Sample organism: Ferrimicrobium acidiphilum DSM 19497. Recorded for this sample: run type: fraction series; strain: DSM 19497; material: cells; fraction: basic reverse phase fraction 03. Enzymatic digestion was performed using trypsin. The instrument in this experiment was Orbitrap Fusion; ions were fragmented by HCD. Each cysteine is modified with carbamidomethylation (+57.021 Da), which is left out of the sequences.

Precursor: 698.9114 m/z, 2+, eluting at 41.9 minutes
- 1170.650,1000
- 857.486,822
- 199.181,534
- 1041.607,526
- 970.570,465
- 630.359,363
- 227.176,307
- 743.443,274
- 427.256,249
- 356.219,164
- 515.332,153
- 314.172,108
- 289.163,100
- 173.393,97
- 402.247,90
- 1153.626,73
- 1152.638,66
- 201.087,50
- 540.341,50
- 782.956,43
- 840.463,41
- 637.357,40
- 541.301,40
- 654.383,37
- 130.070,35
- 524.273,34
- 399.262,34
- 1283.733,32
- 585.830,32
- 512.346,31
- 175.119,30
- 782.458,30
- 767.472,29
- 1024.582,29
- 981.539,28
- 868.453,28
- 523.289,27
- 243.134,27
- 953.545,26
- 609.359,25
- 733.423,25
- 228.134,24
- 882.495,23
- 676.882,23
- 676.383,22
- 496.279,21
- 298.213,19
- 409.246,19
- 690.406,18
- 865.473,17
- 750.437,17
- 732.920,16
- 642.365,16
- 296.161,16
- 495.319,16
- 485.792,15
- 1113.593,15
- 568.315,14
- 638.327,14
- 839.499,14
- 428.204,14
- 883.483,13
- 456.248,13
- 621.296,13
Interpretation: LIEALNLDLINR [0.99]
Formula: C62H109N17O19; Share of listed intensity explained: 90%; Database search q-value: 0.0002; Taxon: Ferrimicrobium acidiphilum; Neutral mass: 1395.808 Da
Fragment annotation:
175.119,y1
199.181,a2
201.087,internal EA
227.176,b2
228.134,internal LN
243.134,internal IE
289.163,y2
296.161,internal IEA-H2O
314.172,internal IEA
356.219,b3
399.262,a4
402.247,y3
409.246,b4-H2O
427.256,b4
456.248,internal LNLD
485.792,y8(2+)
512.346,a5
515.332,y4
540.341,b5
585.830,y10(2+)
630.359,y5
637.357,b6-NH3
642.365,y11(2+)
654.383,b6
690.406,parent-NH3(2+)
743.443,y6
750.437,b7-NH3
767.472,b7
840.463,y7-NH3
857.486,y7
865.473,b8-NH3
882.495,b8
953.545,y8-NH3
970.570,y8
1024.582,y9-NH3
1041.607,y9
1152.638,y10-H2O
1153.626,y10-NH3
1170.650,y10
1283.733,y11